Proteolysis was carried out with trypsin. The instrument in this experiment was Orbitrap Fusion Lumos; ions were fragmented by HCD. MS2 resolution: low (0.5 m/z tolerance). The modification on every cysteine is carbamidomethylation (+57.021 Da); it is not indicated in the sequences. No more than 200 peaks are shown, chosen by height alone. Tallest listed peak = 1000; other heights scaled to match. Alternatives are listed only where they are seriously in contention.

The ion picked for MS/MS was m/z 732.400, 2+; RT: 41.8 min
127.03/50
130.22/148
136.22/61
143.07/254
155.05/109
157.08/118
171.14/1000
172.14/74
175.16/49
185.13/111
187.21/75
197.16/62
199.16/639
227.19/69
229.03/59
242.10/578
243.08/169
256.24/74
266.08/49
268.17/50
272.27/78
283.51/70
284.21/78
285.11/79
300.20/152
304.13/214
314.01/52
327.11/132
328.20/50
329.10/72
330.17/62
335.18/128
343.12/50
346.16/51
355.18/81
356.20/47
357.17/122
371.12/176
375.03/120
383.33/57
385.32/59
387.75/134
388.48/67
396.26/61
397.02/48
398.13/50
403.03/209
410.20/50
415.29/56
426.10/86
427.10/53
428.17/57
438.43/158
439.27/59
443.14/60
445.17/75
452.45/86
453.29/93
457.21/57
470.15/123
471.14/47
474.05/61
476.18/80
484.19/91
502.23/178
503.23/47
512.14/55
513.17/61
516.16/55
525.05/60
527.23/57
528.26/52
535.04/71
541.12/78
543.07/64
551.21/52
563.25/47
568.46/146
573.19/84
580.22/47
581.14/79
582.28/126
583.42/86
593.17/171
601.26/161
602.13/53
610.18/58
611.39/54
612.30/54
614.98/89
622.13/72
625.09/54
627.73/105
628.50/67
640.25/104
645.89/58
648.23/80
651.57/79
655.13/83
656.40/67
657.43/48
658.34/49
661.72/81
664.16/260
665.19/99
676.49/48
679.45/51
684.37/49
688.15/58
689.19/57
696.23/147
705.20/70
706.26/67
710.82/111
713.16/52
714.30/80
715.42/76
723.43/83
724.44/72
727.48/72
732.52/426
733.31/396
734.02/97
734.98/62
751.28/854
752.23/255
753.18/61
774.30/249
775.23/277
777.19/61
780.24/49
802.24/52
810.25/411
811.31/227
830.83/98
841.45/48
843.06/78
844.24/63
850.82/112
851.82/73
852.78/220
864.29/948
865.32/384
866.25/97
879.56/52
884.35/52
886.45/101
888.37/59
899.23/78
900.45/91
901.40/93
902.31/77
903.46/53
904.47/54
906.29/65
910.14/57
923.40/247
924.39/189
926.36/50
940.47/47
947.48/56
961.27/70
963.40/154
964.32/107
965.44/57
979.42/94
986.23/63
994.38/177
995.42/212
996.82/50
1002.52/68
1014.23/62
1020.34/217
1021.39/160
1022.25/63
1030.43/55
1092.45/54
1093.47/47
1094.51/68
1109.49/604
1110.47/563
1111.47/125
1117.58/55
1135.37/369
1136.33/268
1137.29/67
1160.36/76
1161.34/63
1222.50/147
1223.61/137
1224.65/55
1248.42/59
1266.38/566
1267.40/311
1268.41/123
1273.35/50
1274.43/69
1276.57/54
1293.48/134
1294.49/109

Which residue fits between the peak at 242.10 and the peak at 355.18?
The observed gap, 113.08, agrees with the residue mass of leucine or isoleucine (L/I), 113.08.

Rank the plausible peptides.
1. VAAIDALNNGELQK[Label:13C(6)15N(2)], probability 99%

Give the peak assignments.
mz,ion
155.05,y1
396.26,y3
582.28,y5
696.23,y6
810.25,y7
923.40,y8
994.38,y9
1109.49,y10
1222.50,y11
1293.48,y12
171.14,b2
242.10,b3
355.18,b4
470.15,b5
266.08,y2-NH3
1092.45,y10-NH3
1276.57,y12-NH3
864.29,b9-H2O
143.07,a2
327.11,a4
723.43,precursor-H2O²⁺
471.14,b5 M+1
811.31,y7 M+1
865.32,b9-H2O M+1
1093.47,y10-NH3 M+1
1223.61,y11 M+1
1294.49,y12 M+1

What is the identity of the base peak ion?
That peak, m/z 171.14, is b2: the first 2 residues (VA), charge 1+.

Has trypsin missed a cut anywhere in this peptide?
Zero missed sites.